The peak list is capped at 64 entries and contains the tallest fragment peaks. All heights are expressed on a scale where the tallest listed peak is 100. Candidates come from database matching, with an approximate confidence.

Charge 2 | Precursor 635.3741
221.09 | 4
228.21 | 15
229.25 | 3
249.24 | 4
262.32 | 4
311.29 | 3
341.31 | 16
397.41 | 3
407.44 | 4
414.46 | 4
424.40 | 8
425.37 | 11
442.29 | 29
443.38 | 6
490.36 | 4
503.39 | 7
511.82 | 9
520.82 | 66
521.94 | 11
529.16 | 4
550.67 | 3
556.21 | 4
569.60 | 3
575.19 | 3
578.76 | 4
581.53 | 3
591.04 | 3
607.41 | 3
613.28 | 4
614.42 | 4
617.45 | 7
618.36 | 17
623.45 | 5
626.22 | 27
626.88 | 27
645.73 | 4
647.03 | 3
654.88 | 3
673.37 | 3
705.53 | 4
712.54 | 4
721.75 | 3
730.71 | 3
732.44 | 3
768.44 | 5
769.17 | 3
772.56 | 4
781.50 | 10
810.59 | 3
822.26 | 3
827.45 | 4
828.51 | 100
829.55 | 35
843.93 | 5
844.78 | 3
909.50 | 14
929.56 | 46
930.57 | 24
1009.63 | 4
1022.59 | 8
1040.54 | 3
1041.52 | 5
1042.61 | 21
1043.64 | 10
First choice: INITPLTDIAAK
Confidence: 0.90
Modified residues: none
Calculated mass: 1268.7340 Da
Error: -0.3 ppm
Backbone bonds with an ion: 4 of 11
Precursor neutral mass: 1268.734 Da
Order taken from the database: I1-N2, P5-L6, T7-K12
Peaks accounted for: 228.21 (b2) | 341.31 (b3) | 424.40 (b4-H2O) | 425.37 (b4-NH3) | 442.29 (b4) | 443.38 (b4 isotope) | 618.36 (y6) | 626.22 (precursor-H2O^2) | 810.59 (y8-H2O) | 828.51 (y8) | 829.55 (y8 isotope) | 929.56 (y9) | 930.57 (y9 isotope) | 1042.61 (y10) | 1043.64 (y10 isotope)

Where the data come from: Species in the dataset: Bathymodiolus thermophilus and Bathymodiolus azoricus. Proteins were subjected to digestion with trypsin. Fragment masses are of low resolution, good to about 0.5 m/z.